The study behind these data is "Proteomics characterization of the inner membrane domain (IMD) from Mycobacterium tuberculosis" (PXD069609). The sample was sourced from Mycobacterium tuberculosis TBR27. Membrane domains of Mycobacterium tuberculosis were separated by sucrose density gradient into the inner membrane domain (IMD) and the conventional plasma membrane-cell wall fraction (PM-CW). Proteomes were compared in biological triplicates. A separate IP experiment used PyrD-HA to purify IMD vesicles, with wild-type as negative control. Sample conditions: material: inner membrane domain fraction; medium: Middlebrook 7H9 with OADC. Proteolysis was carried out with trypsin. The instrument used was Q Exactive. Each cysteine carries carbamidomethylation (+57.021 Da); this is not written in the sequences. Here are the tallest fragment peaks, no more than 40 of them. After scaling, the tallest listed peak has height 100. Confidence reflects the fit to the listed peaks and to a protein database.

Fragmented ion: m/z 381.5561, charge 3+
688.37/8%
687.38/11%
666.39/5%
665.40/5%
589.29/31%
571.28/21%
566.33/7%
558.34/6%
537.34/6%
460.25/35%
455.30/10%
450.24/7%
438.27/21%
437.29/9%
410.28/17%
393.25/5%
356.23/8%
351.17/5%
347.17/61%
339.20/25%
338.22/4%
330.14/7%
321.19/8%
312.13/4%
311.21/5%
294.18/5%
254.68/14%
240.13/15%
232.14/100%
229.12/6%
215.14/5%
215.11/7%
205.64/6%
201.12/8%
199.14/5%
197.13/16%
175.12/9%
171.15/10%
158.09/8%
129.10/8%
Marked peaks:
m/z 158.09: y1-17
m/z 171.15: internal VV-28
m/z 175.12: y1
m/z 199.14: internal VV
m/z 201.12: internal VE-28
m/z 215.11: y2-17
m/z 229.12: internal VE
m/z 232.14: y2
m/z 240.13: b2-17
m/z 330.14: y3-17
m/z 338.22: b3-18
m/z 339.20: b3-17
m/z 347.17: y3
m/z 356.23: b3
m/z 437.29: b4-18
m/z 438.27: b4-17
m/z 455.30: b4
m/z 460.25: y4
m/z 537.34: b5-17
m/z 571.28: y5-18
m/z 589.29: y5
m/z 665.40: b6-18
m/z 688.37: y6
Best match: QKVVVEIDGR
Confidence: very strong
Competing matches: none
Molecular formula: C49H87N15O16 | Theoretical neutral mass: 1141.6455 Da | Share of listed intensity explained: 76% | Cleavages seen: 7 of 9 | From protein: Biotin-dependent acyl-coenzyme A carboxylase alpha3 subunit (accA3, P96890) | Location: 479-488 | Organism: Mycobacterium tuberculosis | Residues whose order the peaks leave open: Q1-V3